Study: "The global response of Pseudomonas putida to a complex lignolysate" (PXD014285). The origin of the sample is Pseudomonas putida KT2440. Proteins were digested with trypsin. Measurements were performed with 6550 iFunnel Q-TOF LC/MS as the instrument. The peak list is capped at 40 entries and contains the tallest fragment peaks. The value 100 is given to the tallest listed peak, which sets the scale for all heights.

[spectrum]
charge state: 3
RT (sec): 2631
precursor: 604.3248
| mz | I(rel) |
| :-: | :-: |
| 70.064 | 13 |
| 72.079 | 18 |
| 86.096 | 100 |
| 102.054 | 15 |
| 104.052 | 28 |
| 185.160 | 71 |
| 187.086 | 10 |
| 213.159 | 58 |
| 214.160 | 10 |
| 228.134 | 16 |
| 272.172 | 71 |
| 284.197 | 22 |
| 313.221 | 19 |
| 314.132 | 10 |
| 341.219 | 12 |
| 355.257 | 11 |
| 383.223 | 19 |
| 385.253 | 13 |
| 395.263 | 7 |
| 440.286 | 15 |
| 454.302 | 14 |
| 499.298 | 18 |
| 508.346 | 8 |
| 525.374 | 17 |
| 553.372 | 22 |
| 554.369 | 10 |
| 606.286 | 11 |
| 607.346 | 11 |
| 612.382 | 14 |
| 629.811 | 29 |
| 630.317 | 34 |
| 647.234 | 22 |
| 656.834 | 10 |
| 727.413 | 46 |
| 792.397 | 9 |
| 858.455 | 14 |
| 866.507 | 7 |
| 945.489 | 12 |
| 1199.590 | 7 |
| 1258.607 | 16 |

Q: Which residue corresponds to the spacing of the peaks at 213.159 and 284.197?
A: The gap is 71.038, which matches alanine (A), residue mass 71.037.

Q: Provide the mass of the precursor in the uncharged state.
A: It comes to 1809.953 Da, via (m/z − 1.00728) × 3.

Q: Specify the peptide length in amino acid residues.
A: 17 residues.

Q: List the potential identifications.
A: LVAVGLPSESMDLNIPR (confidence 99%)

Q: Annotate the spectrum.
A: 272.172 y2, 385.253 y3, 499.298 y4, 612.382 y5, 727.413 y6, 858.455 y7, 945.489 y8, 1258.607 y11, 629.811 y11^2+, 213.159 b2, 284.197 b3, 440.286 b5, 553.372 b6, 866.507 b9, 1199.590 b12, 525.374 a6, 228.134 int LN, 314.132 int PSE, 341.219 int LNI, 647.234 int PSESMD, 70.064 immonium P, 72.079 immonium V, 86.096 immonium L/I, 102.054 immonium E, 104.052 immonium M, 214.160 b2 iso1, 630.317 y11^2+ iso1